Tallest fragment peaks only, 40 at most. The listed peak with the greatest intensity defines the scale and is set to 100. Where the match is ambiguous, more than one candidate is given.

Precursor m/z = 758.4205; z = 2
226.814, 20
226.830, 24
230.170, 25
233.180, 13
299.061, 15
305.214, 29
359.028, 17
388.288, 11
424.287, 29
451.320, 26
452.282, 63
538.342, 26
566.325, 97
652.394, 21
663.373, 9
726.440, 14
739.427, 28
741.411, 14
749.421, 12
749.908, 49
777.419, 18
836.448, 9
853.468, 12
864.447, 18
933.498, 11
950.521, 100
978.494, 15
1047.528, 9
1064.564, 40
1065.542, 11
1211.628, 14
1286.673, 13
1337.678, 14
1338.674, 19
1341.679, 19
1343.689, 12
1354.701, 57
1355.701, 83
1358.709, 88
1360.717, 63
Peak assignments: {"451.320": "y1", "652.394": "y3", "739.427": "y4", "853.468": "y5", "950.521": "y6", "1064.564": "y7", "452.282": "b1", "566.325": "b2", "663.373": "b3", "777.419": "b4", "864.447": "b5", "978.494": "b6", "836.448": "y5-NH3", "933.498": "y6-NH3", "424.287": "a1", "749.421": "precursor-H2O++", "749.908": "precursor-NH3++", "305.214": "intact tag"}
Best candidate: [TMTpro]-FNPNSNSK[TMTpro] (firm, 99%)
Molecular formula: C54[13C]14H108N14[15N]4O20; Monoisotopic mass: 1514.8338 Da; Precursor mass error: -4.9 ppm; Bond coverage: 7 of 7; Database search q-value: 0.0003; Neutral mass: 1514.826 Da; Order taken from the database: none

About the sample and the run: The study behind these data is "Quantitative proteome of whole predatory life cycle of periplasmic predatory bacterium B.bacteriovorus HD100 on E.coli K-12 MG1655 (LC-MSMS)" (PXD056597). organism=Bdellovibrio bacteriovorus HD100. Recorded for this sample: strain: HD100 and K-12 MG1655; material: cell pellet; genotype: wild type; medium: Ca/HEPES buffer. The peptides result from digestion with trypsin. Instrument = Orbitrap Fusion Lumos.